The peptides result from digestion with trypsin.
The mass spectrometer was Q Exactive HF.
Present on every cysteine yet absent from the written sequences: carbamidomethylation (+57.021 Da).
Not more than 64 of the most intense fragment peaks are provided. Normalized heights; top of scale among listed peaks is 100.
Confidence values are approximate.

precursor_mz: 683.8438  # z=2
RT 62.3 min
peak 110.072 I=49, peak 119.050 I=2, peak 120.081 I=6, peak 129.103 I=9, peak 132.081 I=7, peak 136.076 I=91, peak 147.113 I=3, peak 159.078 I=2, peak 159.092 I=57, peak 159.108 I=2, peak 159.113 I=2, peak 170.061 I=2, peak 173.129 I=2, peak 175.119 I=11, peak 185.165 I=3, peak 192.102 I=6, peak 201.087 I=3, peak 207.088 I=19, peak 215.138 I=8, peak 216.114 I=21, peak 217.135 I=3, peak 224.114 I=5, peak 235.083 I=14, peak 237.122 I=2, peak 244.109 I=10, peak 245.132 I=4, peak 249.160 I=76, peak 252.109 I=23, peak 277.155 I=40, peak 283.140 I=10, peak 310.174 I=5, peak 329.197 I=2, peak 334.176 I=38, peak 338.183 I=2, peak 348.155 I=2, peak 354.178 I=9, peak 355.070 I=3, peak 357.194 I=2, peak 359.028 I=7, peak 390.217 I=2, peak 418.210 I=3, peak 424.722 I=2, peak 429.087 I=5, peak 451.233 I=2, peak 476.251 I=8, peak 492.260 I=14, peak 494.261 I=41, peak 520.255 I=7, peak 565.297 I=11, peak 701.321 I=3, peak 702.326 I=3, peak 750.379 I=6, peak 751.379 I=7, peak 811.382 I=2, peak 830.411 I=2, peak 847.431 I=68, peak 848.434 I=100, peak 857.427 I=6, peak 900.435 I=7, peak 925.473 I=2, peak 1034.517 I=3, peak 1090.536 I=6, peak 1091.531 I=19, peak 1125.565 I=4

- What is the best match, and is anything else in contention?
  YLGWPGQAPSYK
Probability: 0.99
Next best: none in contention

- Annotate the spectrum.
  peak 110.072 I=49 ?, peak 119.050 I=2 ?, peak 120.081 I=6 ?, peak 129.103 I=9 y1-H2O, peak 132.081 I=7 ?, peak 136.076 I=91 imm. Y, peak 147.113 I=3 y1, peak 159.078 I=2 ?, peak 159.092 I=57 imm. W, peak 159.108 I=2 ?, peak 159.113 I=2 ?, peak 170.061 I=2 ?, peak 173.129 I=2 ?, peak 175.119 I=11 ?, peak 185.165 I=3 ?, peak 192.102 I=6 ?, peak 201.087 I=3 ?, peak 207.088 I=19 ?, peak 215.138 I=8 ?, peak 216.114 I=21 internal-GW-CO, peak 217.135 I=3 ?, peak 224.114 I=5 ?, peak 235.083 I=14 ?, peak 237.122 I=2 ?, peak 244.109 I=10 internal-GW, peak 245.132 I=4 ?, peak 249.160 I=76 a2, peak 252.109 I=23 ?, peak 277.155 I=40 b2, peak 283.140 I=10 internal-PGQ, peak 310.174 I=5 y2, peak 329.197 I=2 ?, peak 334.176 I=38 b3, peak 338.183 I=2 ?, peak 348.155 I=2 internal-PSY, peak 354.178 I=9 internal-PGQA, peak 355.070 I=3 ?, peak 357.194 I=2 internal-LGW, peak 359.028 I=7 ?, peak 390.217 I=2 ?, peak 418.210 I=3 ?, peak 424.722 I=2 ?, peak 429.087 I=5 ?, peak 451.233 I=2 internal-PGQAP, peak 476.251 I=8 y4-H2O, peak 492.260 I=14 a4, peak 494.261 I=41 y4, peak 520.255 I=7 b4, peak 565.297 I=11 y5, peak 701.321 I=3 ?, peak 702.326 I=3 ?, peak 750.379 I=6 y7, peak 751.379 I=7 ?, peak 811.382 I=2 ?, peak 830.411 I=2 y8-NH3, peak 847.431 I=68 y8, peak 848.434 I=100 ?, peak 857.427 I=6 ?, peak 900.435 I=7 ?, peak 925.473 I=2 ?, peak 1034.517 I=3 ?, peak 1090.536 I=6 y10, peak 1091.531 I=19 ?, peak 1125.565 I=4 ?

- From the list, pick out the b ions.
  b2, b3 and b4.

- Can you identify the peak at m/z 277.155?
  m/z 277.155 is due to b2, that is, the first 2 residues (YL), charge 1+.